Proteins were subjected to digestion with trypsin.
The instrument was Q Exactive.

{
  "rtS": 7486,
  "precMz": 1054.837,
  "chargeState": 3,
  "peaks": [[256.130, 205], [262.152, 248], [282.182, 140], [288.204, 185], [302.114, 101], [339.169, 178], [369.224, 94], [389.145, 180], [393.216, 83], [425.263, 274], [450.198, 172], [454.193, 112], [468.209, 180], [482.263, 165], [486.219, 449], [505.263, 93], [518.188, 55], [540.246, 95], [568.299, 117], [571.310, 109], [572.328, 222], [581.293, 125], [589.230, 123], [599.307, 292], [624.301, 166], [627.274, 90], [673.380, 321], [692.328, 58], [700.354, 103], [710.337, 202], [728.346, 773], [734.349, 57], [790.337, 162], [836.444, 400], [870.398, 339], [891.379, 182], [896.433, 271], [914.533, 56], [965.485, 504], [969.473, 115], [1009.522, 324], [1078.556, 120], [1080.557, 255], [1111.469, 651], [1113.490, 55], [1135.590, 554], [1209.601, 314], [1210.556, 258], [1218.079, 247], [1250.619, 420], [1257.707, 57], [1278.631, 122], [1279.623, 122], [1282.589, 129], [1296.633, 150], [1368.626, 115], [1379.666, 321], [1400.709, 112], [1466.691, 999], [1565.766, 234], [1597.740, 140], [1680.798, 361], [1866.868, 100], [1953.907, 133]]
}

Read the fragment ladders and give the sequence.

Precursor neutral mass is 3161.489 Da (m/z 1054.837, charge state 3+).

y ions in order from the C-terminus, measured from water plus a proton (19.018):
y2 288.204: +269.186 = a gap consistent with L/I + R
y3 425.263: +137.059 = H
y4 572.328: +147.065 = F
y5 673.380: +101.052 = T
y6 836.444: +163.064 = Y
y7 965.485: +129.041 = E
y9 1135.590: +170.105 = a gap consistent with A + V, or G + L/I
y10 1250.619: +115.029 = D
y11 1379.666: +129.047 = E
y12 1466.691: +87.025 = S
y13 1565.766: +99.075 = V
y14 1680.798: +115.032 = D
y15 1866.868: +186.070 = W
y16 1953.907: +87.039 = S
MH+ minus the last y ion: 1208.59 = a stretch of undetermined residues

b ions read from the N-terminal end; the starting point is a proton (1.007):
b? 256.130: +255.123 = a stretch of undetermined residues
b? 486.219: +230.089 = a gap consistent with E + T, or M + V
b? 599.307: +113.088 = L/I
b? 728.346: +129.039 = E
b? 896.433: +168.087 = a gap consistent with A + P
b? 1009.522: +113.089 = L/I
b? 1080.557: +71.035 = A
b? 1209.601: +129.044 = E
b? 1296.633: +87.032 = S
b? 1597.740: +301.107 = a gap consistent with D + W

These steps get as far as [gap 255.123][gap 230.089]LE[gap 168.087]LAESWDVSED[gap 170.105]EYTFH[gap 269.186], leaving the gaps open. Any L could be I.

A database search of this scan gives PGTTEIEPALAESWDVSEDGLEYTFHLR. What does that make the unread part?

The gap of 255.123 is PGT, calculated 255.122.
The gap of 230.089 is TE, calculated 230.090.
The gap of 168.087 is PA, calculated 168.090.
The gap of 170.105 is GL, calculated 170.106.
The gap of 269.186 is LR, calculated 269.185.
Peptide mass: 3161.483 Da (calculated).

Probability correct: 0.99
Assigned peaks: {"b3": 256.130, "int PAL": 282.182, "y2": 288.204, "int WD": 302.114, "b4-H2O": 339.169, "int SWD": 389.145, "y3": 425.263, "b5-H2O": 468.209, "int PALAE": 482.263, "b5": 486.219, "int ESWD": 518.188, "y9++": 568.299, "a6": 571.310, "y4": 572.328, "b6-H2O": 581.293, "b6": 599.307, "y5": 673.380, "a7": 700.354, "b7-H2O": 710.337, "b7": 728.346, "y6": 836.444, "b9": 896.433, "y7": 965.485, "b10": 1009.522, "b11": 1080.557, "y9": 1135.590, "b12": 1209.601, "y21++": 1218.079, "y10": 1250.619, "b13-H2O": 1278.631, "b13": 1296.633, "y11": 1379.666, "y12": 1466.691, "y13": 1565.766, "b15": 1597.740, "y14": 1680.798, "y15": 1866.868, "y16": 1953.907}